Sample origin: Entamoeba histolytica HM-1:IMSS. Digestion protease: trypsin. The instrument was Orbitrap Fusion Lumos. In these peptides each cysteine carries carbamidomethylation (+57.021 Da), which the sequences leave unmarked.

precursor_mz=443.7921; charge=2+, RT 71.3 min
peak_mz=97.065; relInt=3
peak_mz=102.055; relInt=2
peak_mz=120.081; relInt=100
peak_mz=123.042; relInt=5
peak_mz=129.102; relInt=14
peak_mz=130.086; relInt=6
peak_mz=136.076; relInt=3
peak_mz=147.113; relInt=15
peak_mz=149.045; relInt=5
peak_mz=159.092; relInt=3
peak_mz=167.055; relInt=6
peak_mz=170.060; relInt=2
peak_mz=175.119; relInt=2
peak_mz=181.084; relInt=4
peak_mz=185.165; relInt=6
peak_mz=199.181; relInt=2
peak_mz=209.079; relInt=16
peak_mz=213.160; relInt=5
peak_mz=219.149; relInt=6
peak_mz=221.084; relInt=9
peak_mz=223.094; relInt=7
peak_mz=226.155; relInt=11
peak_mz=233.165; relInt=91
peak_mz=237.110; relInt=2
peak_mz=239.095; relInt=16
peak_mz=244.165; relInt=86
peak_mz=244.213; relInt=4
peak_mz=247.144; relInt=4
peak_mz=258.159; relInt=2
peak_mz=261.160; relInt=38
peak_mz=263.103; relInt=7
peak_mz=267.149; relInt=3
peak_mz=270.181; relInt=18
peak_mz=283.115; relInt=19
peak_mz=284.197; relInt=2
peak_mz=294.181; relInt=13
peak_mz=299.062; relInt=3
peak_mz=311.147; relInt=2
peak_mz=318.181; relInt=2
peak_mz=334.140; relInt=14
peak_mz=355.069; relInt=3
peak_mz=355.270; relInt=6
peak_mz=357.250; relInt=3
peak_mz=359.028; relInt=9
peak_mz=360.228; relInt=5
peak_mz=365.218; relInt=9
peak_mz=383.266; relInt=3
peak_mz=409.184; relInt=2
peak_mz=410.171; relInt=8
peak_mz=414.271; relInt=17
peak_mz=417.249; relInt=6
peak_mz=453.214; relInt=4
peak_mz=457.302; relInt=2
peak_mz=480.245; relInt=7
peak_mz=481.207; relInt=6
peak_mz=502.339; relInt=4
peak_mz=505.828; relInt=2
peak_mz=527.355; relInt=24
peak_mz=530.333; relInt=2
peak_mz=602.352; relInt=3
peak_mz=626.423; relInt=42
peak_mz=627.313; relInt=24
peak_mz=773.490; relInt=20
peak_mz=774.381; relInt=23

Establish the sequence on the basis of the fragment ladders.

The precursor has m/z 443.7921 and charge 2+, which gives a neutral mass of 885.570 Da.

Start at 19.018 (water plus a proton) and follow the y series from the C-terminus:
y1 147.113: +128.095 = K
y2 244.165: +97.052 = P
y3 357.250: +113.085 = L/I
y4 414.271: +57.021 = G
y5 527.355: +113.084 = L/I
y6 626.423: +99.068 = V
y7 773.490: +147.067 = F
From the end of the y ladder to the whole peptide (MH+): 113.09 = L/I

b series, read from the N-terminus, beginning at a proton (1.007):
b2 261.160: +260.153 = perhaps F + L/I (order unknown)
b3 360.228: +99.068 = V
b5 530.333: +170.105 = perhaps A + V, or G + L/I (order unknown)
How far from the last b ion to MH+ minus water? 338.23 = an unresolved gap

The matching peptide is LFVIGLPK; 885.569 Da is its calculated mass. The mass differences alone cannot distinguish L from I.

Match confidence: 0.99
Assigned peaks: F immonium = 120.081, y1-H2O = 129.102, y1-NH3 = 130.086, y1 = 147.113, VI-CO internal = 185.165, VI internal = 213.160, FV-CO internal = 219.149, y2-H2O = 226.155, a2 = 233.165, y2 = 244.165, FV internal = 247.144, b2 = 261.160, VIG internal = 270.181, IGL internal = 284.197, y3 = 357.250, b3 = 360.228, VIGL internal = 383.266, y4 = 414.271, FVIG internal = 417.249, a5 = 502.339, y5 = 527.355, b5 = 530.333, y6 = 626.423, y7 = 773.490
Likely interfering peptide: IFFDAFK [z=2] - y2 = 294.181, y3 = 365.218, y4 = 480.245, y5 = 627.313, y6 = 774.381